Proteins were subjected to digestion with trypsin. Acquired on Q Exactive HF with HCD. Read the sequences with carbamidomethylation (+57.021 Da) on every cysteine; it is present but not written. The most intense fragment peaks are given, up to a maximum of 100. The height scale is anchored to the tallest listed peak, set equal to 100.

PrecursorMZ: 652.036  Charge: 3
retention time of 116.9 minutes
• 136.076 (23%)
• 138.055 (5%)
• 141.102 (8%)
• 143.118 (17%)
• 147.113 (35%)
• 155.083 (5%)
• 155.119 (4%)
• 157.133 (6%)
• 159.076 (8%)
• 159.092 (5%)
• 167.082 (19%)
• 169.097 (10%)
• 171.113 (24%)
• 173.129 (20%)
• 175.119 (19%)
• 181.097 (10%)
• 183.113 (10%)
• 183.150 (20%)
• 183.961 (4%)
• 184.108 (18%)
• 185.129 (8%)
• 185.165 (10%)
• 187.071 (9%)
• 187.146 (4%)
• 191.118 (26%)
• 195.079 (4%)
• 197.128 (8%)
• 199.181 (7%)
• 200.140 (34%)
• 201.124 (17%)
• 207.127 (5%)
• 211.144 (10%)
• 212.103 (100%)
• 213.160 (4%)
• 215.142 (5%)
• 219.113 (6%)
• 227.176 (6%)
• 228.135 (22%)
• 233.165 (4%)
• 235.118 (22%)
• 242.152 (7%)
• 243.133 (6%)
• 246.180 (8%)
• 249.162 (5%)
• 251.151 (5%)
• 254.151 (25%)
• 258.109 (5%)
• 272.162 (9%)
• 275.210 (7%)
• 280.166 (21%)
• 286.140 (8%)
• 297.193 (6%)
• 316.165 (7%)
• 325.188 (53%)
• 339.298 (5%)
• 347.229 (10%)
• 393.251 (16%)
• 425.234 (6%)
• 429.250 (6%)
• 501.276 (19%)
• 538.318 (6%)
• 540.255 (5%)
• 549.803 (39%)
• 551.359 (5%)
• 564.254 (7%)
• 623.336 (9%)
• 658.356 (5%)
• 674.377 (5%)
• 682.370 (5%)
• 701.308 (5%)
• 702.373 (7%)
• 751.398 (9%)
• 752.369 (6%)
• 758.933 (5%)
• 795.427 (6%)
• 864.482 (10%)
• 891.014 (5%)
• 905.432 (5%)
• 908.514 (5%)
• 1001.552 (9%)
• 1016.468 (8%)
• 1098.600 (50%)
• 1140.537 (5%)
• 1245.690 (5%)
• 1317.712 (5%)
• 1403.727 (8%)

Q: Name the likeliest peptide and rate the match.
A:
#1 IPNILSAFPHLQEFTVK	99%

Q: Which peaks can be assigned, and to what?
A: [(147.11, "y1"), (183.15, "a2"), (211.14, "b2"), (246.18, "y2"), (254.15, "int(LSA-H2O)"), (272.16, "int(LSA)"), (297.19, "a3"), (316.17, "int(AFP)"), (325.19, "b3"), (347.23, "y3"), (501.28, "y8++"), (549.80, "y9++"), (551.36, "b5"), (623.34, "y5"), (702.37, "y12++"), (751.40, "y6"), (752.37, "int(PHLQEF)"), (795.43, "b14-H2O++"), (864.48, "y7"), (1001.55, "y8"), (1098.60, "y9"), (1403.73, "y12")]

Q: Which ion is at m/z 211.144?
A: The peak at m/z 211.144 is b2: the first 2 residues (IP), charge 1+.

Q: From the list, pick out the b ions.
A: b2, b3 and b5.